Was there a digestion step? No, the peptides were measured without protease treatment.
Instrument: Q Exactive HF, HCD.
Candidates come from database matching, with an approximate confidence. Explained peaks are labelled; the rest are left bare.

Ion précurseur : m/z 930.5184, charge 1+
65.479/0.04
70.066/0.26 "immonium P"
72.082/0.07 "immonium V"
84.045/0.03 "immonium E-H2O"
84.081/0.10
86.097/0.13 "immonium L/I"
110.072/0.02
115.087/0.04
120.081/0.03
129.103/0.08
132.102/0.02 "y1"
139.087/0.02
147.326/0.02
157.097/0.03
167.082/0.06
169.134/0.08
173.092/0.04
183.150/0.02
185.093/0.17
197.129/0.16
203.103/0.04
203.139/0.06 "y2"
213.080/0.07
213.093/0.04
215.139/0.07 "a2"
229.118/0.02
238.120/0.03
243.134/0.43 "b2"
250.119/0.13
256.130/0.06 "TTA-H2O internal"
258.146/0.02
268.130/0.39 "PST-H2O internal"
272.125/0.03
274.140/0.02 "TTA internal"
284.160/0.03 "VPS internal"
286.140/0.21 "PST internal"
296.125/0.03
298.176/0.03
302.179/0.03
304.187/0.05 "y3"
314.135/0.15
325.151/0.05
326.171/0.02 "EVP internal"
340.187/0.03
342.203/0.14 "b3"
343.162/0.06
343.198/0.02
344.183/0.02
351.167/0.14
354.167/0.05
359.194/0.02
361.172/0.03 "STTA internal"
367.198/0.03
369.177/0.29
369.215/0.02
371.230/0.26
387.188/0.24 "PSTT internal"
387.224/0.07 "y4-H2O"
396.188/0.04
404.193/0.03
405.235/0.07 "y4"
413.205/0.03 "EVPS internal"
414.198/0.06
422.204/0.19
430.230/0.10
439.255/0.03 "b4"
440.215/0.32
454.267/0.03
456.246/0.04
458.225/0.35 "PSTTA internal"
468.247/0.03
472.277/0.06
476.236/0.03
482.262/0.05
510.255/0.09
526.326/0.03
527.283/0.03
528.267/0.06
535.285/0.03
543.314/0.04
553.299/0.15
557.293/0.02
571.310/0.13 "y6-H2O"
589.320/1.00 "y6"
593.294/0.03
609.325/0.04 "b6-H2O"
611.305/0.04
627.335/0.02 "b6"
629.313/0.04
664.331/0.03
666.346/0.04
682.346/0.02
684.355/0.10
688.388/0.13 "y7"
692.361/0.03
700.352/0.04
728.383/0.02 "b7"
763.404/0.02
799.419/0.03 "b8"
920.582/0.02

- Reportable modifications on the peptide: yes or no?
  No, none.

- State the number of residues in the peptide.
  Length: 9 residues.

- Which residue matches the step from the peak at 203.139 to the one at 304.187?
  The step is 101.048; threonine (T) has residue mass 101.048 and matches it.

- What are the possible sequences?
  1. LEVPSTTAL [0.99]

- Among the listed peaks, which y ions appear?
  y1, y2, y3, y4, y6 and y7.

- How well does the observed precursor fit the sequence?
  Compared with the calculated m/z (930.5142), the error amounts to +4.5 ppm.

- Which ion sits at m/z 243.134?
  What appears at m/z 243.134 is b2, namely the first 2 residues (LE), charge 1+.